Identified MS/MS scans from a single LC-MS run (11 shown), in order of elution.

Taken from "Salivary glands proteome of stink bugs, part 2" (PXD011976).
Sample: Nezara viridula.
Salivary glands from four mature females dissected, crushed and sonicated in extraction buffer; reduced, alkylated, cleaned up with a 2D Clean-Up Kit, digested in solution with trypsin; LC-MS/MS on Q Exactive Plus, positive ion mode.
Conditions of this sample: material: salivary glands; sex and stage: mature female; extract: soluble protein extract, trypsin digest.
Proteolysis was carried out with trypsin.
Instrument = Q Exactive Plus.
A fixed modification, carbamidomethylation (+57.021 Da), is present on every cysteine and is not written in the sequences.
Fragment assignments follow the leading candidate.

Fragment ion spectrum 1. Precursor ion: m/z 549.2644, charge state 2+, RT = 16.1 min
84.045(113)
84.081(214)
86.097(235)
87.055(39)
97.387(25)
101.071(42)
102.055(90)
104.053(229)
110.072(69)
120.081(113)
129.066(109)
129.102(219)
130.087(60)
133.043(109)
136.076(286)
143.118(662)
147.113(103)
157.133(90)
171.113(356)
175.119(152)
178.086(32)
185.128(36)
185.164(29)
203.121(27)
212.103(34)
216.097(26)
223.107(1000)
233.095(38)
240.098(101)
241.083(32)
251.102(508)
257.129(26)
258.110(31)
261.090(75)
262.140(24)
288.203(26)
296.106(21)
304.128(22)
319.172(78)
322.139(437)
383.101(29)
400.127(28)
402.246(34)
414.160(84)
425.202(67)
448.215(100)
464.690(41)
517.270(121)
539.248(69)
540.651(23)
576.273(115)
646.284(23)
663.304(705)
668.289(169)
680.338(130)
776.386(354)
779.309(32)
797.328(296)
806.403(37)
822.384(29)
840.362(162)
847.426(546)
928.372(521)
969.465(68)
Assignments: 223.11: a2, 663.30: y6, 847.43: y8, 251.10: b2, 322.14: b3, 776.39: y7, 136.08: Y immonium, 86.10: L/I immonium, 175.12: y1, 576.27: y5, 84.05: E-H2O immonium, 240.10: internal QE-H2O, 448.22: y4, 102.06: E immonium, 157.13: internal AL-CO, 319.17: y3, 101.07: Q immonium, 233.10: b2-H2O, 185.13: internal AL, 258.11: internal QE, 216.10: internal SQ, 646.28: y6-NH3, 304.13: b3-H2O
Peptide matches:
1. SYALSQESGR (0.99)
PTMs: none
Formula: C45H72N14O18
Bond coverage: 7 of 9
Another precursor seems to contribute: AVMEENYDK/2 at m/z 549.74, with 147.11: y1, 171.11: b2, 262.14: y2, 425.20: y3, 539.25: y4, 668.29: y5, 797.33: y6, 928.37: y7

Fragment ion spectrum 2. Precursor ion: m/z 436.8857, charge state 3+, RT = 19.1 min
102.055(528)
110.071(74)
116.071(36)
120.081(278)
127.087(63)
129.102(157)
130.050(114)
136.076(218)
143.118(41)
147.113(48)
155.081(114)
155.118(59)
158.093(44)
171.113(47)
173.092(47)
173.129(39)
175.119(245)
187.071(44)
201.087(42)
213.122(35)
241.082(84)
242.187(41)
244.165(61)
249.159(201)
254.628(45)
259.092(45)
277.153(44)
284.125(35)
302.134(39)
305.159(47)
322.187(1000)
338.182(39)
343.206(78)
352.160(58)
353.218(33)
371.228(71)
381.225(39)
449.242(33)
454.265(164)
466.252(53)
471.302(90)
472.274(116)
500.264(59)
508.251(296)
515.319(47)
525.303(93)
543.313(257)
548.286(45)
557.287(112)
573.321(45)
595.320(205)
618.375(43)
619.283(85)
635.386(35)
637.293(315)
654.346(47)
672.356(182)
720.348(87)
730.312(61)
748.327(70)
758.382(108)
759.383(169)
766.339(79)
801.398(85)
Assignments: 322.19: y2, 102.06: E immonium, 637.29: y5, 508.25: y4, 120.08: F immonium, 543.31: b5, 175.12: y1, 672.36: b6, 454.27: b4-H2O, 472.27: b4, 155.08: internal TA-H2O, 525.30: b5-H2O, 801.40: b7, 619.28: y5-H2O, 241.08: internal EE-H2O, 766.34: y6, 371.23: b3, 748.33: y6-H2O, 173.09: internal TA, 654.35: b6-H2O, 305.16: y2-NH3, 515.32: a5, 259.09: internal EE, 254.63: y4++, 187.07: internal AD, 158.09: y1-NH3, 201.09: internal AE, 242.19: b2, 302.13: internal ETA, 284.13: internal ETA-H2O, 353.22: b3-H2O
Peptide matches:
1. KLETAEEADFR (0.99)
PTMs: none
Formula: C56H89N15O21
Bond coverage: 8 of 10

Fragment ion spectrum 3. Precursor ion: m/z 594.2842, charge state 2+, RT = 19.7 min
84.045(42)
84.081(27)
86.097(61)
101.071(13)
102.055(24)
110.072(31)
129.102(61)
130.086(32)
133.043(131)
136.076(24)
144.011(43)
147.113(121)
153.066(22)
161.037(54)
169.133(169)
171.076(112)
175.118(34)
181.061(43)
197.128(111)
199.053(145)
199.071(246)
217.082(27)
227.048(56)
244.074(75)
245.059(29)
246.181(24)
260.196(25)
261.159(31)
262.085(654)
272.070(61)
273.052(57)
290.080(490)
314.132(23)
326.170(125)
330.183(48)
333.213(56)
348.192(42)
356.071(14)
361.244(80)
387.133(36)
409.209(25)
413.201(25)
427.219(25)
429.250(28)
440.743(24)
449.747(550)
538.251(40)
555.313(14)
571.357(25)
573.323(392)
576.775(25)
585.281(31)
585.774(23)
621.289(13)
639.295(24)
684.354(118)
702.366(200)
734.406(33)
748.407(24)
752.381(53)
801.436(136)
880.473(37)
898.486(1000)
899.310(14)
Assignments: 898.49: y8, 262.09: a2, 449.75: y8++, 290.08: b2, 573.32: y5, 199.07: internal DT-H2O, 702.37: y6, 169.13: internal PV-CO, 801.44: y7, 133.04: a1, 326.17: internal EPV, 147.11: y1, 684.35: y6-H2O, 197.13: internal PV, 361.24: y3, 272.07: b2-H2O, 86.10: L/I immonium, 129.10: y1-H2O, 84.05: E-H2O immonium, 538.25: internal PVEPD, 880.47: y8-H2O, 387.13: b3, 130.09: y1-NH3, 585.28: p-H2O++, 84.08: K-NH3 immonium, 217.08: internal DT, 260.20: y2, 427.22: internal PDTL, 639.30: internal PVEPDT, 102.06: E immonium, 440.74: y8-H2O++, 314.13: internal PDT, 585.77: p-NH3++, 555.31: y5-H2O
Peptide matches:
1. CEPVEPDTLK (0.99)
PTMs: only the fixed ones
Formula: C50H82N12O19S
Bond coverage: 7 of 9

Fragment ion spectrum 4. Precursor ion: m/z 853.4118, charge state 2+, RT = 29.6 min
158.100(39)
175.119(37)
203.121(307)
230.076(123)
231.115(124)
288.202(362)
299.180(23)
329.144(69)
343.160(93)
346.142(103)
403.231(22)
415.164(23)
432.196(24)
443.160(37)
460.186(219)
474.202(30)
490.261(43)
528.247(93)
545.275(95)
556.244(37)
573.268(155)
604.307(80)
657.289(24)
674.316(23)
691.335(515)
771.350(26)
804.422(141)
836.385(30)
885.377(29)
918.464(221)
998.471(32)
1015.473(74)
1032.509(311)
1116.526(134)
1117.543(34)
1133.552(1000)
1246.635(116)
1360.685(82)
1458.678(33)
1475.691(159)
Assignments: 1133.55: y10, 691.34: y6, 288.20: y2, 1032.51: y9, 203.12: a2, 918.46: y8, 460.19: b4, 1475.69: y13, 573.27: b5, 804.42: y7, 1116.53: y10-NH3, 231.12: b2, 230.08: internal DN, 1246.64: y11, 346.14: b3, 545.28: a5, 343.16: internal DNI, 1360.69: y12, 604.31: y5, 329.14: internal VDN, 490.26: y4, 443.16: b4-NH3, 556.24: b5-NH3, 175.12: y1, 1458.68: y13-NH3, 885.38: b8-NH3, 657.29: b6-NH3, 674.32: b6, 403.23: y3
Peptide matches:
1. MVDNITNNISNSDLR (0.99)
PTMs: none
Formula: C68H116N22O27S
Bond coverage: 13 of 14

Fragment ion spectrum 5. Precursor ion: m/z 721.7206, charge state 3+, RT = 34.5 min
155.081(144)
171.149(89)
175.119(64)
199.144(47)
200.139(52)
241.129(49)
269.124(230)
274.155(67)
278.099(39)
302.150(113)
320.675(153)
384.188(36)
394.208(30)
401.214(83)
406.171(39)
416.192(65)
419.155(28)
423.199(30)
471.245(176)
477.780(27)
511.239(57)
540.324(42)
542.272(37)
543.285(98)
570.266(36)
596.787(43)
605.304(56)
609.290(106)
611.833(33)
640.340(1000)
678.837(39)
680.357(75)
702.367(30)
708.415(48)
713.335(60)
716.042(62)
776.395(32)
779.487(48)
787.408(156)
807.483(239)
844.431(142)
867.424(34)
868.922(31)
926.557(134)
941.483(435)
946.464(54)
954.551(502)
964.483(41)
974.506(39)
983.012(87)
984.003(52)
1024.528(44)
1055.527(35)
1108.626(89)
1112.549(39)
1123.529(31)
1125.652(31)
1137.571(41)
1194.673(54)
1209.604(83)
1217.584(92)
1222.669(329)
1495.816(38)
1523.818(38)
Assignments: 640.34: y6, 954.55: b9, 941.48: y9, 1222.67: b12, 807.48: b8, 269.12: internal PGN, 471.25: y9++, 787.41: y7, 320.68: y6++, 155.08: internal PG, 844.43: y8, 926.56: a9, 302.15: internal FPG, 543.29: y5, 171.15: a2, 1108.63: b11, 983.01: y19++, 1209.60: y12, 401.21: y3, 680.36: b14-NH3++, 416.19: internal FPGN, 175.12: y1, 716.04: p-NH3+++, 605.30: y12++, 1194.67: a12, 708.42: b7, 779.49: a8, 199.14: b2, 596.79: y12-NH3++, 540.32: b5, 1112.55: y11, 678.84: y13++, 1495.82: a15, 1523.82: b15, 384.19: y3-NH3, 570.27: internal PGNPGF, 1055.53: y10, 611.83: b12++, 394.21: y7++, 423.20: internal PGNPG, 477.78: b9++
Peptide matches:
1. VVANRPAVFPGNPGFPAAPER (0.99)
PTMs: none
Formula: C99H151N29O26
Bond coverage: 14 of 20

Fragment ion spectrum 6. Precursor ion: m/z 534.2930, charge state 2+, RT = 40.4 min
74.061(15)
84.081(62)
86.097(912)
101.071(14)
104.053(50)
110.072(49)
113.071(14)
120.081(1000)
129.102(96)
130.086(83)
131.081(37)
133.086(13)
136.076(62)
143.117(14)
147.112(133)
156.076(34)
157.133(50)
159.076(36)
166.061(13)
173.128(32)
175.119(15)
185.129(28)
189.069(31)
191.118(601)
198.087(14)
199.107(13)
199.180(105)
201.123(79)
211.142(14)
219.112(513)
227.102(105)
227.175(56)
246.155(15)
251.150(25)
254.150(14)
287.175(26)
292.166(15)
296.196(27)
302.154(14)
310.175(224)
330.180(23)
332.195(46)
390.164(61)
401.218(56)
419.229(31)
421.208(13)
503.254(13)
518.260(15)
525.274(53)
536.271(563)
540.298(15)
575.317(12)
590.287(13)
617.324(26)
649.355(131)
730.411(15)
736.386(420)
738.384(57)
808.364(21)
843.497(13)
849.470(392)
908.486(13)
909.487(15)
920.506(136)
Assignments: 120.08: F immonium, 86.10: L/I immonium, 191.12: a2, 536.27: y4, 219.11: b2, 736.39: y6, 849.47: y7, 310.18: y2, 920.51: y8, 147.11: y1, 649.36: y5, 227.10: internal PE, 129.10: y1-H2O, 130.09: y1-NH3, 201.12: internal LS, 136.08: Y immonium, 84.08: K-NH3 immonium, 390.16: internal PEY, 401.22: b4-H2O, 157.13: internal AL-CO, 332.20: b3, 173.13: internal LS-CO, 419.23: b4, 185.13: internal AL, 292.17: y2-H2O, 518.26: y4-H2O, 211.14: internal LP, 199.11: internal PE-CO, 421.21: y3-H2O
Peptide matches:
1. FALSLPEYK (0.99)
PTMs: none
Formula: C52H78N10O14
Bond coverage: 7 of 8

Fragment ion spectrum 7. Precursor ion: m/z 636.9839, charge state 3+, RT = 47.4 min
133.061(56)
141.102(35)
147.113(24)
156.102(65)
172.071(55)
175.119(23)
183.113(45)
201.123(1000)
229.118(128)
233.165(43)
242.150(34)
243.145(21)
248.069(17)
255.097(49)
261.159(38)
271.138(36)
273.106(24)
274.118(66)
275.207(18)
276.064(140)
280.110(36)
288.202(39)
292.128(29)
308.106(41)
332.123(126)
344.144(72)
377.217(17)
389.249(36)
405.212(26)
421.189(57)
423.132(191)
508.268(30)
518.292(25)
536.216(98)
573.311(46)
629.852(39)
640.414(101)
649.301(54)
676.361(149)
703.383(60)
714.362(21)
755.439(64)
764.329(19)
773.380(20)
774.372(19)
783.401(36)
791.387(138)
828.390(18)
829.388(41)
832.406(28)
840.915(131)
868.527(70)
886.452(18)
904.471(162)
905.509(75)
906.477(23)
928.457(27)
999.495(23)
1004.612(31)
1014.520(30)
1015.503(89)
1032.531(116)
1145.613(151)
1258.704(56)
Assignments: 201.12: a2, 423.13: internal DCF, 904.47: y8, 1145.61: y10, 676.36: y6, 276.06: internal DC, 791.39: y7, 840.92: y14++, 229.12: b2, 1032.53: y9, 536.22: internal IDCF, 1015.50: y9-NH3, 344.14: b3, 703.38: y12++, 421.19: internal CFL, 1258.70: y11, 573.31: y10++, 233.17: internal FL-CO, 308.11: internal CF, 629.85: y11++, 261.16: internal FL, 783.40: y13++, 389.25: y3, 280.11: internal CF-CO, 242.15: internal LQ, 1014.52: y9-H2O, 832.41: y14-NH3++, 518.29: y4, 147.11: y1, 243.15: internal NK, 773.38: y7-H2O, 764.33: b6, 275.21: y2, 886.45: y8-H2O, 248.07: internal DC-CO
Peptide matches:
1. DIDCFLLQLDGTENKK (0.99)
PTMs: only the fixed ones
Formula: C82H133N21O29S
Bond coverage: 13 of 15
Another precursor seems to contribute: GSFIIDPVGIVR/2 at m/z 636.87, with 175.12: y1, 292.13: b3, 405.21: b4, 640.41: y6, 755.44: y7, 868.53: y8

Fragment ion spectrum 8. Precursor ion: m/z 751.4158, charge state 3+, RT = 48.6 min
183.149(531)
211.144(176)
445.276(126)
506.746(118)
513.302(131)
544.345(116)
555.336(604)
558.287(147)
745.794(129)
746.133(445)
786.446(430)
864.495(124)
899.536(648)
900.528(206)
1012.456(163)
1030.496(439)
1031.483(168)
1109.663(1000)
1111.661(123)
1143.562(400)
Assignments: 1109.66: y10, 899.54: y8, 555.34: y10++, 183.15: internal LP-CO, 1030.50: b10, 786.45: y7, 1143.56: b11, 211.14: internal LP, 513.30: b5, 445.28: y4, 506.75: b10-H2O++, 544.35: y5
Peptide matches:
1. VGDKLPSMDSLPILNQVQAVK (0.90)
PTMs: none
Formula: C99H170N26O31S
Bond coverage: 7 of 20

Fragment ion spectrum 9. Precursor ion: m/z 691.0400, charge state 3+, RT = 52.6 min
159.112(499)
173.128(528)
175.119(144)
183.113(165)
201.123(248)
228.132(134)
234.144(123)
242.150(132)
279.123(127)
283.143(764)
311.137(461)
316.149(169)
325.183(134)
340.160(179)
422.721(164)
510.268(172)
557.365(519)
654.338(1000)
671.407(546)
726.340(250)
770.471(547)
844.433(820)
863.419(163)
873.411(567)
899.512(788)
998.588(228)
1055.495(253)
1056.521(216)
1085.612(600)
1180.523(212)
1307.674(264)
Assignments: 899.51: y8, 283.14: b3, 1085.61: y10, 873.41: b8, 770.47: y7, 671.41: y6, 173.13: internal IS-CO, 557.37: y5, 1055.50: b10-H2O, 726.34: b7, 201.12: internal IS, 998.59: y9, 340.16: internal PNQ, 510.27: b5, 316.15: internal VSE, 183.11: internal IS-H2O, 228.13: internal QV, 234.14: y2
Peptide matches:
1. APNQVSEFISVEVNPILSK (0.99)
PTMs: none
Formula: C93H151N23O30
Bond coverage: 11 of 18

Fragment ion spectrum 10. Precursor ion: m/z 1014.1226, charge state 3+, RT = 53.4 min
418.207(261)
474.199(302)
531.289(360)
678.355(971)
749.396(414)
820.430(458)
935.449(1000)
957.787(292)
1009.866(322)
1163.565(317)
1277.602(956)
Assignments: 935.45: y8, 678.36: y5, 1277.60: y11, 820.43: y7, 749.40: y6, 531.29: y4, 1163.57: y10, 418.21: y3
Peptide matches:
1. QQSPDYWINDGDGSSLNDLDAAFLNER (0.90)
PTMs: none
Formula: C130H190N36O49
Bond coverage: 8 of 26

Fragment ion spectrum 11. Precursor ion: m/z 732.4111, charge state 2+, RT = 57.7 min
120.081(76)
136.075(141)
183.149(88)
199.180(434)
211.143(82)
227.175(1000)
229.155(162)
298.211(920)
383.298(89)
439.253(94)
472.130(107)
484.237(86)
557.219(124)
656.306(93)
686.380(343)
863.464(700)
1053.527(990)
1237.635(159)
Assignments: 227.18: b2, 1053.53: y9, 298.21: b3, 199.18: a2, 1237.64: y11, 136.08: Y immonium, 439.25: internal LPDL, 183.15: internal LP-CO, 484.24: y4, 211.14: internal LP
Peptide matches:
1. LLALPDLLMSSYK (0.90)
PTMs: none
Formula: C68H114N14O19S
Bond coverage: 4 of 12